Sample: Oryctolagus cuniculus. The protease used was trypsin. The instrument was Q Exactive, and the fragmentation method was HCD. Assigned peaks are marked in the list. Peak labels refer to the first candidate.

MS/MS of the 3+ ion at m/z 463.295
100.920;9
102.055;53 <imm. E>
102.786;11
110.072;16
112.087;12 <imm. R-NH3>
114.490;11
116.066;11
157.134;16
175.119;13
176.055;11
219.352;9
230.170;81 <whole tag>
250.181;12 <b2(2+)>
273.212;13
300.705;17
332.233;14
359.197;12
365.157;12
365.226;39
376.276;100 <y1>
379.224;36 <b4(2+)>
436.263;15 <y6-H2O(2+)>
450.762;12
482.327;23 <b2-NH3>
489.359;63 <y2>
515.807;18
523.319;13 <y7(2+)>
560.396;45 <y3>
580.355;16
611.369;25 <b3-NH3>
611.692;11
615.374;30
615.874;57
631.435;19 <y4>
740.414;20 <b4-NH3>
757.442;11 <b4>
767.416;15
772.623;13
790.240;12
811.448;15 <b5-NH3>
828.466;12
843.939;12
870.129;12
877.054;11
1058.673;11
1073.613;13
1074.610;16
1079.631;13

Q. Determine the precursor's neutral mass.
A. 1386.863 Da, which is the difference m/z − 1.00728 multiplied by 3.

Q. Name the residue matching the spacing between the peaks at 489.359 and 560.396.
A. For a gap of 71.037, the match is alanine (A), with residue mass 71.037.

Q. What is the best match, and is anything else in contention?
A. [TMT6plex]-LREEAALK[TMT6plex] [99%]

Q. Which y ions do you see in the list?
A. y1, y2, y3, y4 and y7.

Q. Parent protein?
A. Protein FAM162A (FAM162A, G1SI31), residues 144 to 151.